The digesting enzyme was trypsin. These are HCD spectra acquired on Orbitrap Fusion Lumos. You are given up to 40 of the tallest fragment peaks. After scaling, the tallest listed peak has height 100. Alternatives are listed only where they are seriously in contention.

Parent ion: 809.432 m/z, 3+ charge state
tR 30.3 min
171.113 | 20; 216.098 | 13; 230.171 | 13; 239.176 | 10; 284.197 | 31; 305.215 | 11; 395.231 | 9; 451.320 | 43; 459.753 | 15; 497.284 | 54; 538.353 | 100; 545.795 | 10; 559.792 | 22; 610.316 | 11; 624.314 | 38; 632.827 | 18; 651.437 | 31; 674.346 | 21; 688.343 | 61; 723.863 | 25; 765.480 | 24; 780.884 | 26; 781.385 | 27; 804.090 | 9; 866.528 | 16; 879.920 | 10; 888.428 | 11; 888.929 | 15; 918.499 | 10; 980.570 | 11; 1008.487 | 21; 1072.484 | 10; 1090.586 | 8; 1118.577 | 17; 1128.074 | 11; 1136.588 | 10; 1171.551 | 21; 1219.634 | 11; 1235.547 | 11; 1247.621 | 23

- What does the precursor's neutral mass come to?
  The value is 2425.274 Da, the product of (m/z − 1.00728) and 3.

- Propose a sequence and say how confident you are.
  [TMTpro]-RQAEEAEEQANTNLSK[TMTpro]
Reliability: confident, 99%

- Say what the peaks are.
  * 216.098 = internal NT
* 305.215 = whole tag
* 395.231 = b4++
* 451.320 = y1
* 459.753 = b5++
* 538.353 = y2
* 559.792 = b7++
* 624.314 = b8++
* 651.437 = y3
* 688.343 = b9++
* 723.863 = b10++
* 765.480 = y4
* 780.884 = b11++
* 781.385 = b11++ isotope
* 866.528 = y5
* 879.920 = b13-NH3++
* 888.428 = b13++
* 888.929 = b13++ isotope
* 918.499 = b5
* 980.570 = y6
* 1090.586 = a7
* 1118.577 = b7
* 1247.621 = b8

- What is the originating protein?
  Myosin-6 (Myh6, Q02566), residues 1882 to 1897 (not unique: other genes encoding it, 1).

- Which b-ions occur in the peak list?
  b4, b5, b7, b8, b9, b10, b11 and b13.

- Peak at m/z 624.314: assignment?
  The signal at m/z 624.314 corresponds to b8++, namely the first 8 residues (RQAEEAEE), charge 2+.